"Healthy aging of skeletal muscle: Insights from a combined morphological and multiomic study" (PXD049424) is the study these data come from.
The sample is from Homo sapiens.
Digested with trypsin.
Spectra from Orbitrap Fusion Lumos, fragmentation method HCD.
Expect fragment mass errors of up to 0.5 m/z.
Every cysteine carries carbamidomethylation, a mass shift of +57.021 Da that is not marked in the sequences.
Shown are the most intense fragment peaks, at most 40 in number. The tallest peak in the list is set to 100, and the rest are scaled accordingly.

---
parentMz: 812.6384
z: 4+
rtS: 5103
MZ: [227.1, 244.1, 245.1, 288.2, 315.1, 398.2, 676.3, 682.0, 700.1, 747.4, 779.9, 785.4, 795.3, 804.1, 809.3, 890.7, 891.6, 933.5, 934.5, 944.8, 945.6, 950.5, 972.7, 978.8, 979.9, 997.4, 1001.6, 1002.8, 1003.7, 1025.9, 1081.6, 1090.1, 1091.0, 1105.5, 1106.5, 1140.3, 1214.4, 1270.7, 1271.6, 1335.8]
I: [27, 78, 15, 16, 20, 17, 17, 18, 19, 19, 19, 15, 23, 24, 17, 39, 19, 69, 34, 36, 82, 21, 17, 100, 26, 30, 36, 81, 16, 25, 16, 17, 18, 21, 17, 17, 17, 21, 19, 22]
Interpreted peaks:
227.1 b2-NH3
244.1 b2
288.2 y2
315.1 b3
398.2 b4-H2O
676.3 y6
682.0 y13 2+
795.3 a7
809.3 y22 3+
890.7 y24 3+
933.5 y9
934.5 y9 isotope
944.8 b26 3+ or y25 3+
978.8 y26 3+
997.4 y18 2+
1025.9 y19 2+
1090.1 y20 2+
1105.5 y11
1106.5 y11 isotope
1270.7 y23 2+
Plausible peptides: {"DQATYEDFVEGLRVFDKEGN(+0.98)GTVMGAELR": "90%"}
PTMs: deamidation on N20
Molecular formula: C140H215N37O50S
Share of listed intensity explained: 55%
Backbone bonds with an ion: 13 of 28
Observed mass: 3246.524 Da
Order taken from the database: D1-Q2, T4-Y5, F8-V9, L12-D16, K17-E18, G19-N20, G21-V23, M24-E27, L28-R29